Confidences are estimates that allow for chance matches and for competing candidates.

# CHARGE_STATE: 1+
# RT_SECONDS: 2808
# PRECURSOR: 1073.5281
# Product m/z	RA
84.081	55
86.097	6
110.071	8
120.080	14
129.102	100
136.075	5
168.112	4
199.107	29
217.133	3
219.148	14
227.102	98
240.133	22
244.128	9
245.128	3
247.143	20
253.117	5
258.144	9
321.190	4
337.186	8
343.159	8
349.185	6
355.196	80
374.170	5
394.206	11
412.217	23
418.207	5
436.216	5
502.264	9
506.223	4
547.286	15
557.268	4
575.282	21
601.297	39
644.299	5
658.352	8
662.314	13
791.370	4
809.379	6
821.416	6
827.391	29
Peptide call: VFPEKGYSF
Match probability: 0.99
Other possibilities: nothing close
Chemical formula: C53H72N10O14; Mass error: -2.0 ppm; Bond coverage: 4 of 8; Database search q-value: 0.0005; Species: Homo sapiens; Precursor neutral mass: 1072.521 Da
Ions assigned: 355.196 [int. PEK]; 84.081 [Imm-K-NH3]; 601.297 [y5]; 827.391 [y7]; 412.217 [int. PEKG]; 575.282 [int. PEKGY]; 247.143 [b2]; 219.148 [a2]; 120.080 [Imm-F]; 662.314 [int. PEKGYS]; 502.264 [int. FPEK]; 658.352 [b6]; 337.186 [int. PEK-H2O]; 821.416 [b7]; 809.379 [y7-H2O]; 349.185 [int. KGY]; 374.170 [int. FPE]; 436.216 [int. KGYS]; 136.075 [Imm-Y]; 253.117 [y2]

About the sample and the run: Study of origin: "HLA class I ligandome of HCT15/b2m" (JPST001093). organism=Homo sapiens. HLA class I complexes immunoprecipitated from cells with W6/32 antibody; bound peptides eluted and analysed by LC-MS/MS on a Q Exactive. Prep note: protease digestion skipped. Acquired on Q Exactive.